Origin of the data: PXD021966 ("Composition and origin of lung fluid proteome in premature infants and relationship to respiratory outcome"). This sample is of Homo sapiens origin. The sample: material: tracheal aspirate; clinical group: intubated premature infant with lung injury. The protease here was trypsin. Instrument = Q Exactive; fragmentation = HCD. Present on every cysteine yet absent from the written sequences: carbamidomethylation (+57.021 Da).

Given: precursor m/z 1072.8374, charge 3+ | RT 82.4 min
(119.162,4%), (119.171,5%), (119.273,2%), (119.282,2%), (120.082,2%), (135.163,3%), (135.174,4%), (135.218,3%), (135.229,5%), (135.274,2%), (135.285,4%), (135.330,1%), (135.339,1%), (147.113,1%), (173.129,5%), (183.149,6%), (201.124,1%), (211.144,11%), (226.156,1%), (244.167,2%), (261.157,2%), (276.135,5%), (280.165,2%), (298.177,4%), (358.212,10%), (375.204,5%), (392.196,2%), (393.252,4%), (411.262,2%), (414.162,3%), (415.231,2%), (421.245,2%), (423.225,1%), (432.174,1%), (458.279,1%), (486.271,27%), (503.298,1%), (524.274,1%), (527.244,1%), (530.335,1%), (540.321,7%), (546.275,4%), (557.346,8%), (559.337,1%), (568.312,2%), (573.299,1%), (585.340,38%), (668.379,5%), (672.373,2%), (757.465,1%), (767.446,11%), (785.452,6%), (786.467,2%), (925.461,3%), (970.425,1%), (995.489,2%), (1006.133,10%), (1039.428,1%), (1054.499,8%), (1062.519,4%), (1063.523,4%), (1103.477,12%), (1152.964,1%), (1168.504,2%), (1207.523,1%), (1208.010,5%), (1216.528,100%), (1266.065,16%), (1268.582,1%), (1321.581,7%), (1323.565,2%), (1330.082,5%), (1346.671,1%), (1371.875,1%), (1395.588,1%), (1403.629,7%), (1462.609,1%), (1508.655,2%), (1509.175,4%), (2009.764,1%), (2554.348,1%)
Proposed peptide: SIPLFQVPEPVTSCEAYEEDRETFMNK [0.90]
Modified residues: only the fixed ones | Molecular formula: C141H214N34O48S2 | Theoretical neutral mass: 3215.4791 Da | Precursor mass error: +3.5 ppm | Explained intensity: 75% | Bond coverage: 11 of 26 | Protein match: Alpha-fetoprotein (AFP, P02771) | Species: Homo sapiens | Specificity: one end was not made by the enzyme
Assignments:
147.11,y1 +K
261.16,y2 +N
392.20,y3 +M
925.46,y7
1103.48,y18++
1216.53,y20++ +PE
1266.07,y21++ +V
1330.08,y22++ +Q
1403.63,y23++ +F
1006.13,y25+++ +PL
201.12,b2 +SI
298.18,b3 +P
411.26,b4 +L
785.45,b7 +FQV
1207.52,y20-H2O++
1208.01,y20-NH3++
1321.58,y22-NH3++
280.17,b3-H2O
393.25,b4-H2O
540.32,b5-H2O
668.38,b6-H2O
767.45,b7-H2O
173.13,a2
757.47,a7
183.15,IP-CO internal
211.14,IP internal
276.14,FQ internal
358.21,PLF internal
375.20,FQV internal
423.23,VPEP internal
486.27,PLFQ internal
524.27,PEPVT internal
585.34,PLFQV internal
120.08,imm F